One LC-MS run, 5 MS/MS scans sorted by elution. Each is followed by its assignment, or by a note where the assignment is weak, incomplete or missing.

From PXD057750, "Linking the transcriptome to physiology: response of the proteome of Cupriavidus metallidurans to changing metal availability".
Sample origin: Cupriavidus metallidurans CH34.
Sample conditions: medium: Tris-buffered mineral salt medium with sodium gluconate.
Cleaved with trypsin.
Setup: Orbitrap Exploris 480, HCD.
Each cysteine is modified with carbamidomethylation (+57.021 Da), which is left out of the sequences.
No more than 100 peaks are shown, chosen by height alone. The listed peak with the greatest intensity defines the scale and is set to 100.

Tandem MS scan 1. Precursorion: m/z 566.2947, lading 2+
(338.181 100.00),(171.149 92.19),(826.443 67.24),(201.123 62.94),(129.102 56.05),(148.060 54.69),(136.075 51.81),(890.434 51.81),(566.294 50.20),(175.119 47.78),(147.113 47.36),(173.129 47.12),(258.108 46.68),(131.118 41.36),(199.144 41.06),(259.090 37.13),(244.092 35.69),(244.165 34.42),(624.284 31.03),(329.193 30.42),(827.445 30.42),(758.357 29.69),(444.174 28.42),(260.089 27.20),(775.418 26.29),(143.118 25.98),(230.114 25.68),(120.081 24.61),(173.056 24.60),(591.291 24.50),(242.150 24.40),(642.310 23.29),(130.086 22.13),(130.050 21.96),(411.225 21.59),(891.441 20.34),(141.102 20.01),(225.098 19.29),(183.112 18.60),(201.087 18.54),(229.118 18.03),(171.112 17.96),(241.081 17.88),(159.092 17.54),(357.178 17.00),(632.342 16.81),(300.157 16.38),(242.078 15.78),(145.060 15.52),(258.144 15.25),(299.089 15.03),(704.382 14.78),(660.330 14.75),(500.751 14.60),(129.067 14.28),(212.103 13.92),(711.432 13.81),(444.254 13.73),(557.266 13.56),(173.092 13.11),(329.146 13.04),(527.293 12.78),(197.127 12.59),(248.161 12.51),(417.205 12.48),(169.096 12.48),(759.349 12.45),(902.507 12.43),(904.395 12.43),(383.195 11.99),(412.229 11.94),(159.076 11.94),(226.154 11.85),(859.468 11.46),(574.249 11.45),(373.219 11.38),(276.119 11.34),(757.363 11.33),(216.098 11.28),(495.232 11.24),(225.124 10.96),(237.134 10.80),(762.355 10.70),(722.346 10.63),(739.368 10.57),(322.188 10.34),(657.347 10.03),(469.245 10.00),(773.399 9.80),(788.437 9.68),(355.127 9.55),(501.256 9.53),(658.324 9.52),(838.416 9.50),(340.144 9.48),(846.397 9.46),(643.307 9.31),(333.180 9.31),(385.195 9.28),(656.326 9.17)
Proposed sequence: LQDAIM[Oxidation]APTR (90%)
Modified residues: oxidation on M6
Precursor error: -0.5 ppm
Bonds covered: 7 of 9
Residues the ladder does not order: L1-Q2, P8-T9
Matched peaks:
| m/z | ion |
|---|---|
| 175.119 | y1 |
| 373.219 | y3 |
| 444.254 | y4 |
| 591.291 | y5 |
| 704.382 | y6 |
| 775.418 | y7 |
| 890.434 | y8 |
| 242.150 | b2 |
| 357.178 | b3 |
| 527.293 | y5-CH4SO |
| 826.443 | y8-CH4SO |
| 500.751 | y9-H2O²⁺ |
| 225.124 | b2-NH3 |
| 340.144 | b3-NH3 |
| 838.416 | b8-H2O |
| 566.294 | prec²⁺ |
| 501.256 | y9-H2O²⁺ isotope |
| 827.445 | y8-CH4SO isotope |
| 891.441 | y8 isotope |

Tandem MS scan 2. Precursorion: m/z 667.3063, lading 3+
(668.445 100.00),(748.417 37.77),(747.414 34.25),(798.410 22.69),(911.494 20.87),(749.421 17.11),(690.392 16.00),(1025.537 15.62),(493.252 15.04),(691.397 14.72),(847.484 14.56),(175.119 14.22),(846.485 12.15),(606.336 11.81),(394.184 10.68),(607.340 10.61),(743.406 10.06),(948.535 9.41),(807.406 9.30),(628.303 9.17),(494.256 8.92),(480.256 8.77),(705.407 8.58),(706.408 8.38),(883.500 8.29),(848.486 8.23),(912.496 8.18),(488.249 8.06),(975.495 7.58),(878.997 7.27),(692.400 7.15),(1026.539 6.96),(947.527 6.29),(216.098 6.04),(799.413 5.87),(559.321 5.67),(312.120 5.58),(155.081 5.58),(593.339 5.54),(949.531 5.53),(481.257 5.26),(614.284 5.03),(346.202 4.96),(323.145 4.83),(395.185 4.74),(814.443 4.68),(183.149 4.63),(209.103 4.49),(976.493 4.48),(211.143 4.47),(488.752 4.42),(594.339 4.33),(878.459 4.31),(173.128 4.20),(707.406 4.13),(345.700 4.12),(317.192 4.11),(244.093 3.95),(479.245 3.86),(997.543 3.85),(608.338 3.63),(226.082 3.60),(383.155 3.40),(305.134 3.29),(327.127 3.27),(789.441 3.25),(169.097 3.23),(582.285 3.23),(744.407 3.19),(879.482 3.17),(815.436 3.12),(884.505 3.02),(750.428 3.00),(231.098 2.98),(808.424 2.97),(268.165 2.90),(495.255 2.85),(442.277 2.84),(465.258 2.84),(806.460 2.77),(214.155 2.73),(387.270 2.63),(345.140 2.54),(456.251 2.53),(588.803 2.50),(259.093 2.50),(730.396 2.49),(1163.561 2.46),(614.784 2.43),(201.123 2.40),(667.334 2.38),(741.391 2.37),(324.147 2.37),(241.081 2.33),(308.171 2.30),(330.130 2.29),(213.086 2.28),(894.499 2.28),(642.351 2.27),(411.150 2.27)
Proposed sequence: EEAALAGMPM[Oxidation]HTGMDGLPR (70%) or EEAALAGMPMHTGM[Oxidation]DGLPR (20%)
Matched peaks (first sequence):
| m/z | ion |
|---|---|
| 175.119 | y1 |
| 442.277 | y4 |
| 614.284 | y11²⁺ |
| 259.093 | b2 |
| 330.130 | b3 |
| 1163.561 | y11-CH4SO |
| 582.285 | y11-CH4SO²⁺ |
| 241.081 | b2-H2O |
| 312.120 | b3-H2O |
| 383.155 | b4-H2O |
| 231.098 | a2 |
| 614.784 | y11²⁺ isotope |
Probable co-eluting peptide: GQHAVIVTNETVGPLYAAR/3 at m/z 666.02, with y3 317.192, b3 323.145, b4 394.184, y4 480.256, b5 493.252, y5 593.339, b6 606.336, y6 690.392, b7 705.407, y7 747.414, y8 846.485, y9 947.527

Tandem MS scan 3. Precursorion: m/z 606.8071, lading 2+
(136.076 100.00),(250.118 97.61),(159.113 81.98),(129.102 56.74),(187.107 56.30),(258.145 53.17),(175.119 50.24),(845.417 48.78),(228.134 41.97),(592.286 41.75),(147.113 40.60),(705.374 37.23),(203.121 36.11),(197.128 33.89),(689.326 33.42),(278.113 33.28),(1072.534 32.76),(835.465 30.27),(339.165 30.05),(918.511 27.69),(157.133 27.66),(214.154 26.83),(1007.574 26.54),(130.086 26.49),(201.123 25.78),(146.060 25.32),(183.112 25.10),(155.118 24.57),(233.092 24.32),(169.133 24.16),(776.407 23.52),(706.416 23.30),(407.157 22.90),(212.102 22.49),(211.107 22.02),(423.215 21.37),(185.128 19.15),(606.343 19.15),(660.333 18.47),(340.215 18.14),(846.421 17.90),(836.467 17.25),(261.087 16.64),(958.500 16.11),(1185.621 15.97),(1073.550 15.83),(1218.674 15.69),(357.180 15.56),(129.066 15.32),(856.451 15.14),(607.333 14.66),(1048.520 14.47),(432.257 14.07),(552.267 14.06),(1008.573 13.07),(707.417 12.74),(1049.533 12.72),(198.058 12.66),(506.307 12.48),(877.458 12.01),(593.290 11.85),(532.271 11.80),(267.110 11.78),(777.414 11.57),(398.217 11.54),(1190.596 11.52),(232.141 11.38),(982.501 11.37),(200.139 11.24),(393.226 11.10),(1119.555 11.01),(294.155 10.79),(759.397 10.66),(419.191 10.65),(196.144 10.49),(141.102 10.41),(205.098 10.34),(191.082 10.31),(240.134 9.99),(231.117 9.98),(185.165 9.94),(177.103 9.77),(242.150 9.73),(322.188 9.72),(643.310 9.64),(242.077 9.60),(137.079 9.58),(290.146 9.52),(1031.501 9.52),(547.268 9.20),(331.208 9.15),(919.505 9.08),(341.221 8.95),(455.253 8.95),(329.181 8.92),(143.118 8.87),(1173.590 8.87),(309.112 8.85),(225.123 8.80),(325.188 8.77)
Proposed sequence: VMM[Oxidation]ESLLAFR (90%)
Modified residues: oxidation on M3
Precursor error: -3.8 ppm
Bonds covered: 7 of 9
Residues the ladder does not order: V1-M2, S5-L6
Matched peaks:
| m/z | ion |
|---|---|
| 175.119 | y1 |
| 322.188 | y2 |
| 393.226 | y3 |
| 506.307 | y4 |
| 706.416 | y6 |
| 835.465 | y7 |
| 982.501 | y8 |
| 231.117 | b2 |
| 643.310 | b6-CH4SO |
| 203.121 | a2 |
| 707.417 | y6 isotope |
| 836.467 | y7 isotope |
Probable co-eluting peptide: SVALSGIAAGNTALCTVGR/3 at m/z 606.66, with b2 187.107, y2 232.141, b3 258.145, y3 331.208, y4 432.257, y5 592.286, y6 705.374, y7 776.407, y8 877.458, y10 1048.520, y11 1119.555, y12 1190.596

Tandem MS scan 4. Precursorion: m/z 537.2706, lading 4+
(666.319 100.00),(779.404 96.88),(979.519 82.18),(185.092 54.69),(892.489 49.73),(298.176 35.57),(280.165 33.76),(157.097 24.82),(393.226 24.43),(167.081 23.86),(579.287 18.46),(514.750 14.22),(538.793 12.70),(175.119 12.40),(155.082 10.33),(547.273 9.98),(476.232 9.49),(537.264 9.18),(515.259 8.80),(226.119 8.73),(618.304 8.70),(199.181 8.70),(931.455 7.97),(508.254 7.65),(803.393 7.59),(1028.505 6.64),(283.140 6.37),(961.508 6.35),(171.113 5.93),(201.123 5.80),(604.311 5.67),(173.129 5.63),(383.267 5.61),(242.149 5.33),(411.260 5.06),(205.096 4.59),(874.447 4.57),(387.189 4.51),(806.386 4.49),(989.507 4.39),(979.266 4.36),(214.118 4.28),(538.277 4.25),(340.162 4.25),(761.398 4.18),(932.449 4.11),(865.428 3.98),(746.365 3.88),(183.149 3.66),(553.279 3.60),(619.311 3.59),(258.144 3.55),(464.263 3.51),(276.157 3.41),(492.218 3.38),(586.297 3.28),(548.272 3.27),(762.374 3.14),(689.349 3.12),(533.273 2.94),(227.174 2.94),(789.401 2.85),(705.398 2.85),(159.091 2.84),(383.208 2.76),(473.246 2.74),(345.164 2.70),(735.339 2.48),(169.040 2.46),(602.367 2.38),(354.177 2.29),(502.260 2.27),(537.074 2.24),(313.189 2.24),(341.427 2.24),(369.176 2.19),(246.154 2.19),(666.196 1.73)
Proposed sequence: FGVSAAAMAVAAAPGAGGAAAAEEK (90%)
Modified residues: none
Precursor error: +0.4 ppm
Bonds covered: 14 of 24
Residues the ladder does not order: F1-G2, V3-A6, V10-A13, G15-A16, A22-E23, E24-K25
Matched peaks:
| m/z | ion |
|---|---|
| 276.157 | y2 |
| 476.232 | y4 |
| 547.273 | y5 |
| 618.304 | y6 |
| 689.349 | y7 |
| 746.365 | y8 |
| 803.393 | y9 |
| 931.455 | y11 |
| 1028.505 | y12 |
| 514.750 | y12²⁺ |
| 205.096 | b2 |
| 533.273 | b6 |
| 604.311 | b7 |
| 735.339 | b8 |
| 806.386 | b9 |
| 258.144 | y2-H2O |
| 387.189 | y3-H2O |
| 515.259 | b6-H2O |
| 586.297 | b7-H2O |
| 548.272 | y5 isotope |
| 619.311 | y6 isotope |

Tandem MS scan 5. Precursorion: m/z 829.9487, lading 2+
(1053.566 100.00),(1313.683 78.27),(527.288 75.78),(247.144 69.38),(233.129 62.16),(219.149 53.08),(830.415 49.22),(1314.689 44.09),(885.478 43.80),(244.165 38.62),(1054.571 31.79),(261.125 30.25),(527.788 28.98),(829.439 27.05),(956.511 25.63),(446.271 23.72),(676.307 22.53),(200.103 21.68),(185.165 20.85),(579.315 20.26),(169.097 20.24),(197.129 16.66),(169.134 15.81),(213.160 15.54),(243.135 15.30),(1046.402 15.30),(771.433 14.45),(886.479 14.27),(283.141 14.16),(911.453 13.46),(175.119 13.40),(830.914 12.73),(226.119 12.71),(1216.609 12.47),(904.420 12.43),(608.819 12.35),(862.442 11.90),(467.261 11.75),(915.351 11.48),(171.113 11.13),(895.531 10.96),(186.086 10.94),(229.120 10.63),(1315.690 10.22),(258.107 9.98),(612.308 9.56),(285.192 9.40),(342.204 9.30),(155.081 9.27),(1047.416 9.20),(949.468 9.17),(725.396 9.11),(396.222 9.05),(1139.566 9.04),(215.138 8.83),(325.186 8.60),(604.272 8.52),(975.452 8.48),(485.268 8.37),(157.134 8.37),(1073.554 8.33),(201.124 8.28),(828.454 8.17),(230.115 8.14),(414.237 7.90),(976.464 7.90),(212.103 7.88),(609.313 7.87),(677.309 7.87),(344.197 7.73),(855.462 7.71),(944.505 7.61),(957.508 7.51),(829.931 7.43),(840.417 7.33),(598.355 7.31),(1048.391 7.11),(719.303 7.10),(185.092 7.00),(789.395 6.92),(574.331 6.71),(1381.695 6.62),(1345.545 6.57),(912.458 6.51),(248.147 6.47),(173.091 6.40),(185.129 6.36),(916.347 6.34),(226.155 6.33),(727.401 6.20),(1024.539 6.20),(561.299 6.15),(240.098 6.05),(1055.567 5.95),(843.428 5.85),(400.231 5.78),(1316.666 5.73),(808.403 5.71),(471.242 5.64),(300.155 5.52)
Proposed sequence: FVVPYPAGGPLDTVAR (99%)
Modified residues: none
Precursor error: +0.0 ppm
Bonds covered: 10 of 15
Residues the ladder does not order: F1-V2, P10-L11, T13-A15
Matched peaks:
| m/z | ion |
|---|---|
| 175.119 | y1 |
| 446.271 | y4 |
| 561.299 | y5 |
| 771.433 | y7 |
| 885.478 | y9 |
| 956.511 | y10 |
| 1053.566 | y11 |
| 527.288 | y11²⁺ |
| 608.819 | y12²⁺ |
| 1313.683 | y13 |
| 247.144 | b2 |
| 219.149 | a2 |
| 186.086 | int. AGG |
| 212.103 | int. GGP |
| 226.119 | int. PAG |
| 283.141 | int. PAGG |
| 325.186 | int. GGPL |
| 248.147 | b2 isotope |
| 527.788 | y11²⁺ isotope |
| 886.479 | y9 isotope |
| 957.508 | y10 isotope |
| 1054.571 | y11 isotope |
| 1055.567 | y11 2nd isotope |
| 1314.689 | y13 isotope |
| 1315.690 | y13 2nd isotope |
Probable co-eluting peptide: VLELDLADIPDAM[Oxidation]AR/2 at m/z 829.43, with b2 213.160, b3 342.204, y6 676.307, y7 789.395, y8 904.420, y9 975.452